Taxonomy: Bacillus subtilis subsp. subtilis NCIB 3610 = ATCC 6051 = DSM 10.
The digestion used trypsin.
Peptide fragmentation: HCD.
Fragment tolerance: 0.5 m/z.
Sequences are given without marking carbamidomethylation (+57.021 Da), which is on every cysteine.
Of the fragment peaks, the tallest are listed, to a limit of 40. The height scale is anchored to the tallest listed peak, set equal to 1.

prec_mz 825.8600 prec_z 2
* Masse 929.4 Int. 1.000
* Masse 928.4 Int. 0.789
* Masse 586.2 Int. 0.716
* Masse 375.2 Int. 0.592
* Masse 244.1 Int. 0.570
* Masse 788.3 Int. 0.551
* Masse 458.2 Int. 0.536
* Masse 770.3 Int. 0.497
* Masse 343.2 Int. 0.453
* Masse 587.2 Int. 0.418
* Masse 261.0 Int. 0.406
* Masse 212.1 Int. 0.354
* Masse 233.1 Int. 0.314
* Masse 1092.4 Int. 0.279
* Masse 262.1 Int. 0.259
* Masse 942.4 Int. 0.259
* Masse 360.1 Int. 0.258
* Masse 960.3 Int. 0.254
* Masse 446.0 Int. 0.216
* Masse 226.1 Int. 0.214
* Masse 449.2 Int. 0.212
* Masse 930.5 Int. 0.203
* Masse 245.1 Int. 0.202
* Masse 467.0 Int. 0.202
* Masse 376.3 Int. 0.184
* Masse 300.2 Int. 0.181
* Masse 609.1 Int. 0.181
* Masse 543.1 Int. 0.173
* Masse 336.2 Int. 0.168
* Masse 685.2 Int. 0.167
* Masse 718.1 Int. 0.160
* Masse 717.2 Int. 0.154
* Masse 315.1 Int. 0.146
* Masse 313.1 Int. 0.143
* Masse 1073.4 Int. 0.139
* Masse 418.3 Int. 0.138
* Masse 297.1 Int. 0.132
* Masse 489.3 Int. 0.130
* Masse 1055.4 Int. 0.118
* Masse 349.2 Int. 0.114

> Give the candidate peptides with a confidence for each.
MENANYPNMPNMPK (99%)

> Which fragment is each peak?
928.4 is y8, 586.2 is y5, 375.2 is y3, 244.1 is y2, 261.0 is b2, 233.1 is a2, 446.0 is b4, 226.1 is y2-H2O, 376.3 is y3 isotope, 543.1 is b5-NH3, 717.2 is y6, 1073.4 is y9-H2O, 489.3 is y4

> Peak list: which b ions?
b2 and b4.